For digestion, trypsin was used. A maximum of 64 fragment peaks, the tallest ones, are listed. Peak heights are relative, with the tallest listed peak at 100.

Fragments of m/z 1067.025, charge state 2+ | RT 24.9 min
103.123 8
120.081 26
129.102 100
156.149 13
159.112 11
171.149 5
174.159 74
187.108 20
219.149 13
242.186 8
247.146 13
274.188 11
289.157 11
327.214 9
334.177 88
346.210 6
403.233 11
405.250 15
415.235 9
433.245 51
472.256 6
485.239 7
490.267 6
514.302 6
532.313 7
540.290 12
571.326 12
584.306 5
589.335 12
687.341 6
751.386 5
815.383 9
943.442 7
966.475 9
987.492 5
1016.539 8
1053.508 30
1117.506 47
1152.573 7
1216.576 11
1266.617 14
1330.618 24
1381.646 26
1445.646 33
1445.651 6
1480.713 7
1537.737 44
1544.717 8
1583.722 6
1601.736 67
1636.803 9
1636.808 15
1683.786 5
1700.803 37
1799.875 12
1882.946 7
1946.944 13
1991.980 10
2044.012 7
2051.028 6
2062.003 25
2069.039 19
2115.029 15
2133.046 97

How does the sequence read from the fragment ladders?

The precursor appears at m/z 1067.025 with charge 2+; its neutral mass is 2132.035 Da.

With water plus a proton (19.018) as the starting point, the y ladder from the C-terminus reads:
y2 274.188: +255.170 = a gap that may be R + V (this step gives no order)
y3 403.233: +129.045 = E
y4 540.290: +137.057 = H
y6 815.383: +275.093 = a gap that may be M(+15.99) + Q (this step gives no order)
y7 943.442: +128.059 = Q
y9 1117.506: +174.064 = a gap that may be A + C, or S + S (this step gives no order)
y10 1216.576: +99.070 = V
y11 1330.618: +114.042 = N
y12 1445.646: +115.028 = D
y13 1544.717: +99.071 = V
y14 1601.736: +57.019 = G
y15 1700.803: +99.067 = V
y16 1799.875: +99.072 = V
y17 1946.944: +147.069 = F
Gap from the last y ion to MH+: 186.10 = a gap that may be W, or S + V (this step gives no order)

Here is the b series, read from the N-terminus and starting from a proton (1.007):
b2 187.108: +186.101 = a gap that may be S + V (this step gives no order)
b3 334.177: +147.069 = F
b4 433.245: +99.068 = V
b5 532.313: +99.068 = V
b6 589.335: +57.022 = G
b 1016.539: +427.204 = residues not identified by this step

Combined: [186.101]FVVGVDNV[174.064]Q[275.093]HE[255.170]. These steps give only the mass of each gap.

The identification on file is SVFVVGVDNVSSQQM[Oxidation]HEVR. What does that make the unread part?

The gap of 186.101 is SV, calculated 186.100.
The gap of 174.064 is SS, calculated 174.064.
The gap of 275.093 is QM[Oxidation], calculated 275.094.
The gap of 255.170 is VR, calculated 255.170.
Calculated mass 2132.032 Da; observed 2132.035 Da.

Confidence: 99%
Matched peaks:
120.081 → imm. F
159.112 → a2
187.108 → b2
219.149 → int VF-CO
247.146 → int VF
274.188 → y2
334.177 → b3
403.233 → y3
405.250 → a4
415.235 → b4-H2O
433.245 → b4
514.302 → b5-H2O
532.313 → b5
540.290 → y4
571.326 → b6-H2O
589.335 → b6
751.386 → y6-CH4SO
815.383 → y6
943.442 → y7
966.475 → y8-CH4SO
1016.539 → b10
1053.508 → y9-CH4SO
1117.506 → y9
1152.573 → y10-CH4SO
1216.576 → y10
1266.617 → y11-CH4SO
1330.618 → y11
1381.646 → y12-CH4SO
1445.646 → y12
1480.713 → y13-CH4SO
1537.737 → y14-CH4SO
1544.717 → y13
1583.722 → y14-H2O
1601.736 → y14
1636.808 → y15-CH4SO
1683.786 → y15-NH3
1700.803 → y15
1799.875 → y16
1882.946 → y17-CH4SO
1946.944 → y17
2133.046 → precursor